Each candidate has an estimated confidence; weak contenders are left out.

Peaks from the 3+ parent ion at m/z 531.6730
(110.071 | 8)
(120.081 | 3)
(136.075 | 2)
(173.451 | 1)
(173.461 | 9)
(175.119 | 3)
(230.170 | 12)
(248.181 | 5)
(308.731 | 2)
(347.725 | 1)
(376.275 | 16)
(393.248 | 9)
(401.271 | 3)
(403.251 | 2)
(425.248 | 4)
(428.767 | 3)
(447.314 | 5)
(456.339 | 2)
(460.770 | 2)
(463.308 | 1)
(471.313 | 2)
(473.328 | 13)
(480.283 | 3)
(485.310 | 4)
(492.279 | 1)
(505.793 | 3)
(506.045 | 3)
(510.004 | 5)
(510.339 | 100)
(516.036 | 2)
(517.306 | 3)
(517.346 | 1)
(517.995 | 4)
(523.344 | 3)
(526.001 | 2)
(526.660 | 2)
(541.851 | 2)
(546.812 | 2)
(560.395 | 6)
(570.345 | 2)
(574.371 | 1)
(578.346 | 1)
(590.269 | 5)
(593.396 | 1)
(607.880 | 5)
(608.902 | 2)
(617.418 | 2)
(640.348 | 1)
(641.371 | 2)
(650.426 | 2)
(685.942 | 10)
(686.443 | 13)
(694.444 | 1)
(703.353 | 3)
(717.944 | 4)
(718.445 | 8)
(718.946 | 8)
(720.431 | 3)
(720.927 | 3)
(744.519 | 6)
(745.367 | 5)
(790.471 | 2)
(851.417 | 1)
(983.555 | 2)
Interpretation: [TMT6plex]-M[Oxidation]K[TMT6plex]DAIIAK[TMT6plex]
Posterior probability: 0.90
Modified residues: a TMT 6/10/11-plex tag on the N-terminus, oxidation on M1, a TMT 6/10/11-plex tag on K2 and a TMT 6/10/11-plex tag on K8
Calculated monoisotopic mass: 1591.9940 Da
Mass error: +2.0 ppm
Bond coverage: 6 of 7
Organism: Homo sapiens
Observed mass: 1591.997 Da
Order not fixed by the main ion series: K2-D3
Fragment matches:
(110.071 | 8) ?
(120.081 | 3) ?
(136.075 | 2) ?
(173.451 | 1) ?
(173.461 | 9) ?
(175.119 | 3) ?
(230.170 | 12) tag ion
(248.181 | 5) ?
(308.731 | 2) ?
(347.725 | 1) ?
(376.275 | 16) y1
(393.248 | 9) ?
(401.271 | 3) ?
(403.251 | 2) ?
(425.248 | 4) b3++
(428.767 | 3) ?
(447.314 | 5) y2
(456.339 | 2) ?
(460.770 | 2) b4++
(463.308 | 1) ?
(471.313 | 2) ?
(473.328 | 13) ?
(480.283 | 3) ?
(485.310 | 4) ?
(492.279 | 1) ?
(505.793 | 3) ?
(506.045 | 3) ?
(510.004 | 5) ?
(510.339 | 100) prec-CH4SO+++
(516.036 | 2) ?
(517.306 | 3) b5++
(517.346 | 1) ?
(517.995 | 4) ?
(523.344 | 3) ?
(526.001 | 2) prec-NH3+++
(526.660 | 2) ?
(541.851 | 2) ?
(546.812 | 2) ?
(560.395 | 6) y3
(570.345 | 2) ?
(574.371 | 1) ?
(578.346 | 1) ?
(590.269 | 5) ?
(593.396 | 1) ?
(607.880 | 5) ?
(608.902 | 2) y7++
(617.418 | 2) ?
(640.348 | 1) ?
(641.371 | 2) ?
(650.426 | 2) ?
(685.942 | 10) ?
(686.443 | 13) ?
(694.444 | 1) ?
(703.353 | 3) ?
(717.944 | 4) ?
(718.445 | 8) ?
(718.946 | 8) ?
(720.431 | 3) ?
(720.927 | 3) ?
(744.519 | 6) y5
(745.367 | 5) ?
(790.471 | 2) ?
(851.417 | 1) ?
(983.555 | 2) ?

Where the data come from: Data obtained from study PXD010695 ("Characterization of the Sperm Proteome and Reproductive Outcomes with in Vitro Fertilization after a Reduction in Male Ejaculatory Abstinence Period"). Sample origin: Homo sapiens. Proteins were cut into peptides with trypsin. The mass spectrometer used was Orbitrap Fusion, with HCD as the fragmentation method.